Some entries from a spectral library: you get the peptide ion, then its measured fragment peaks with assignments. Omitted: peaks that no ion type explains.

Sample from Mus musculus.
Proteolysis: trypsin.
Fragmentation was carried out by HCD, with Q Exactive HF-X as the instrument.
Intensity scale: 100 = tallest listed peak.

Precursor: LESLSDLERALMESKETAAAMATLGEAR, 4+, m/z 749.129
432.220   100 [y4+]
646.353   68 [y6+]
215.139   62 [a2+]
717.389   57 [y7+]
243.134   49 [b2+]
545.305   46 [y5+]
246.156   36 [y2+]
919.460   34 [y9+]
848.429   33 [y8+]
990.503   23 [y10+]
1073.536   22 [b20++]
1227.656   17 [b11+]
330.166   16 [b3+]
1162.587   15 [y12+]
1061.541   15 [y11+]
1487.742   14 [b13+]
917.789   14 [y26+++]
1358.700   12 [b12+]
312.155   11 [b3-H2O+]
1114.575   10 [b10+]
1291.637   9 [y13+]
699.378   9 [y7-H2O+]
375.198   8 [y3+]
1574.782   7 [b14+]
425.241   4 [b4-H2O+]
304.130   3 [internal-MAT]
415.194   3 [y4-NH3+]
Assignment confidence: 99%

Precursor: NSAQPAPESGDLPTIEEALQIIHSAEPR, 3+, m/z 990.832
1285.668   100 [y24++]
1201.624   85 [y22++]
273.120   66 [b3+]
1803.973   65 [y16+]
272.172   55 [y2+]
696.343   42 [y6+]
809.427   33 [y7+]
401.174   30 [b4+]
1050.567   30 [y9+]
1088.573   30 [y20++]
902.485   30 [y16++]
559.284   26 [y5+]
297.158   26 [internal-AQP]
1492.776   25 [y13+]
486.183   23 [internal-PESGD]
922.512   20 [y8+]
599.267   18 [internal-PESGDL]
255.109   17 [b3-H2O+]
569.266   15 [b6+]
256.092   15 [b3-NH3+]
1363.726   14 [y12+]
1163.657   14 [y10+]
1917.057   13 [y17+]
384.149   12 [b4-NH3+]
1193.122   10 [y22-NH3++]
383.163   9 [b4-H2O+]
395.194   9 [internal-PAPE]
314.135   8 [internal-PES]
472.252   8 [y4+]
1192.604   8 [y22-H2O++]
1706.902   7 [y15+]
1605.860   5 [y14+]
1786.964   5 [y16-NH3+]
2089.107   4 [y19+]
Assignment confidence: 99%

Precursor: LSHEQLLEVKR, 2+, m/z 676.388
175.119   100 [y1+]
576.331   92 [y9++]
110.072   89 [imm H]
1014.597   44 [y8+]
885.557   43 [y7+]
101.071   41 [imm Q]
619.847   29 [y10++]
338.183   26 [b3+]
320.171   26 [b3-H2O+]
757.491   24 [y6+]
467.226   19 [b4+]
402.281   15 [y3+]
1151.648   4 [y9+]
Assignment confidence: 99%